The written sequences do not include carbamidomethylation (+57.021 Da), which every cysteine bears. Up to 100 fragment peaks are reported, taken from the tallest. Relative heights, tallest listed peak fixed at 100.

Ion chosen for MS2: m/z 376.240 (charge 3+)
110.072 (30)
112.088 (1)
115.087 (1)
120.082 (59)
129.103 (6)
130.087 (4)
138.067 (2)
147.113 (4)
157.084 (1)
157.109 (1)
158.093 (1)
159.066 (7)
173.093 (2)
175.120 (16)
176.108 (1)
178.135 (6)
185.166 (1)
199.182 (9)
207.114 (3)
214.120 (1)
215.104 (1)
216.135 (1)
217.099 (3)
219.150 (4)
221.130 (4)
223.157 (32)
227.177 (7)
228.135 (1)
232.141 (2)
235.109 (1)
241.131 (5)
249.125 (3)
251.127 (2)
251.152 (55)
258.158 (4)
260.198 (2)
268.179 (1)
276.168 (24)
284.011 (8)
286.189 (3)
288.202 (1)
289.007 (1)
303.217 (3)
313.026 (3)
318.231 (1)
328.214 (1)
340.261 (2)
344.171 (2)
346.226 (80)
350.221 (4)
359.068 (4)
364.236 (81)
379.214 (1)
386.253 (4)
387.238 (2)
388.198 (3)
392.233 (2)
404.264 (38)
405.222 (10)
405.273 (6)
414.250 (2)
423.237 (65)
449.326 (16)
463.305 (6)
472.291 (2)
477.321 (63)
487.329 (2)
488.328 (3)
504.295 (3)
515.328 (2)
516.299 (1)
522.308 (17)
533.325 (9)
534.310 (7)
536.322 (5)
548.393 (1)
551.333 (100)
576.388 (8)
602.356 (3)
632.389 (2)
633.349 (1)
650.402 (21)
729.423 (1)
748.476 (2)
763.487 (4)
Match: HIIIVFTRK (90%)
Modified residues: none | Molecular formula: C54H91N15O11 | Theoretical neutral mass: 1125.7022 Da | Matched intensity: 75% | Protein: GTPase IMAP family member 8 (GIMAP8, Q8ND71) | Location: 128-136 | Organism: Homo sapiens
Peak assignments: 147.113 [y1] | 303.217 [y2] | 404.264 [y3] | 551.333 [y4] | 276.168 [y4++] | 650.402 [y5] | 763.487 [y6] | 251.152 [b2] | 364.236 [b3] | 477.321 [b4] | 576.388 [b5] | 129.103 [y1-H2O] | 130.087 [y1-NH3] | 286.189 [y2-NH3] | 386.253 [y3-H2O] | 387.238 [y3-NH3] | 533.325 [y4-H2O] | 534.310 [y4-NH3] | 632.389 [y5-H2O] | 346.226 [b3-H2O] | 223.157 [a2] | 449.326 [a4] | 548.393 [a5] | 199.182 [int. II-CO] | 221.130 [int. FT-CO] | 227.177 [int. II] | 249.125 [int. FT] | 258.158 [int. TR] | 340.261 [int. III] | 504.295 [int. VFTR] | 110.072 [immonium H] | 112.088 [immonium R-NH3] | 120.082 [immonium F]

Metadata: Species of origin: Homo sapiens. For digestion, trypsin was used. Fragmentation by HCD.